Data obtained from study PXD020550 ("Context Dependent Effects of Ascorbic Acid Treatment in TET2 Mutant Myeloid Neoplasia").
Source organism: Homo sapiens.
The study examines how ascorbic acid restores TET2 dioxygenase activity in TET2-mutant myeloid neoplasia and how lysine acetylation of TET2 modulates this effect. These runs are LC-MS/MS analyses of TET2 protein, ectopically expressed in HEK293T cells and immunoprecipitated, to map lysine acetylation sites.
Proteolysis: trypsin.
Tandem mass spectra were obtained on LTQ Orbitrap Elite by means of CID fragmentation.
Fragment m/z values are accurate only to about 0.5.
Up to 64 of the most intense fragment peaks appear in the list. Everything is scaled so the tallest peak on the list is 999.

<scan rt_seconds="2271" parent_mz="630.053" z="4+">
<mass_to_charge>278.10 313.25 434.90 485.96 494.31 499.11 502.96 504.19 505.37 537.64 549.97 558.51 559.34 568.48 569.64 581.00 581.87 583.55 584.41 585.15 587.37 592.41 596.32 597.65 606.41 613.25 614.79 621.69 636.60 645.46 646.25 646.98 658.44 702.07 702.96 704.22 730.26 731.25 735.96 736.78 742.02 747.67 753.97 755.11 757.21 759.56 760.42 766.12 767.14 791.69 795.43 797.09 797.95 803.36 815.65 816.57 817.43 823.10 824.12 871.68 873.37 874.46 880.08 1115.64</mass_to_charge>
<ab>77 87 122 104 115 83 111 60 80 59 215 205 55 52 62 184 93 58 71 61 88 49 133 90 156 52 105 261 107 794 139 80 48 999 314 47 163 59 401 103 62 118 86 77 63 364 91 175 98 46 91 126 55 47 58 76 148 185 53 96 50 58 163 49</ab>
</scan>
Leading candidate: KLAPDAYNNQIEYEHRAPECR (confident, 99%)
Modifications: none
Molecular formula: C108H165N33O35S
Matched intensity: 51%
Cleavages seen: 9 of 20
Source protein: Methylcytosine dioxygenase TET2 (TET2, Q6N021)
Organism: Homo sapiens
Identified fragments:
m/z 278.10: y2
m/z 313.25: b3
m/z 434.90: y7++
m/z 494.31: b9++
m/z 558.51: b10++
m/z 581.00: y9++ or y14-H2O+++
m/z 596.32: b6
m/z 614.79: b11++
m/z 645.46: y10++
m/z 702.07: y11++
m/z 735.96: y18+++
m/z 747.67: b19+++
m/z 759.56: y19+++ or b7
m/z 766.12: y12++
m/z 816.57: b14-H2O++
m/z 823.10: y13++
m/z 873.37: b8
m/z 880.08: y14++
m/z 1115.64: b10